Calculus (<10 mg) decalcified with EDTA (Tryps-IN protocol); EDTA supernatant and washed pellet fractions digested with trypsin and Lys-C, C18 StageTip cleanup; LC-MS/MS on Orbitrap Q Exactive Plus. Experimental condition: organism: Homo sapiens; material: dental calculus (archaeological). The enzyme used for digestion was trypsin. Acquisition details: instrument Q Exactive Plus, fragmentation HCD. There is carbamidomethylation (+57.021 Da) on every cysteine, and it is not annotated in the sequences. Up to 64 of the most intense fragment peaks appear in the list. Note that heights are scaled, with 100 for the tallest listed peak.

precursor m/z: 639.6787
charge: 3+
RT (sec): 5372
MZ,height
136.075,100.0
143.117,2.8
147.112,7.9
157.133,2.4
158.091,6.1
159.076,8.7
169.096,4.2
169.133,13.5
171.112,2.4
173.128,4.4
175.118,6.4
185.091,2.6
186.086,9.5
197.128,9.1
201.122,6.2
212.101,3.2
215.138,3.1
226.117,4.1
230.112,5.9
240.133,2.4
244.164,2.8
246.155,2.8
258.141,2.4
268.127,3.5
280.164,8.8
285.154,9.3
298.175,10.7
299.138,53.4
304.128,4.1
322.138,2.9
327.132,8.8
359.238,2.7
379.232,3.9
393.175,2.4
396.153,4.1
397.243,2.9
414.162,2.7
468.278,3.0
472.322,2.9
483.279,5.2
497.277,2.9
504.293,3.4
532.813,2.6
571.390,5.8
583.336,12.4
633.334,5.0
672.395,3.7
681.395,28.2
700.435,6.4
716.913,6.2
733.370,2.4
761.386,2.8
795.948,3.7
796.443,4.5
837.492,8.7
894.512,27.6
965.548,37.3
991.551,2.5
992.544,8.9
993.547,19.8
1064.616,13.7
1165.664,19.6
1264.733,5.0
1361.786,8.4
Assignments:
175.118 y1
246.155 y2
359.238 y3
472.322 y4
571.390 y5
700.435 y6
837.492 y7
894.512 y8
965.548 y9
483.279 y9^2+
1064.616 y10
532.813 y10^2+
1165.664 y11
583.336 y11^2+
1264.733 y12
1361.786 y13
681.395 y13^2+
716.913 y14^2+
795.948 y16^2+
327.132 b2
414.162 b3
158.091 y1-NH3
672.395 y13-H2O^2+
396.153 b3-H2O
299.138 a2
143.117 int VA-CO
159.076 int SA
169.096 int AP
169.133 int PV-CO
171.112 int VA
173.128 int VT-CO
197.128 int PV
201.122 int VT
212.101 int SAA-H2O
230.112 int SAA
240.133 int AAP
280.164 int PVT-H2O
298.175 int PVT
304.128 int YSA-H2O
322.138 int YSA
393.175 int YSAA
397.243 int PVTV
468.278 int PVTVA
136.075 imm(Y)
796.443 y16^2+ isotope
Sequence: YYSAAPVTVAGHEVLLAR (0.99)
Matched intensity: 83%
Order taken from the database: none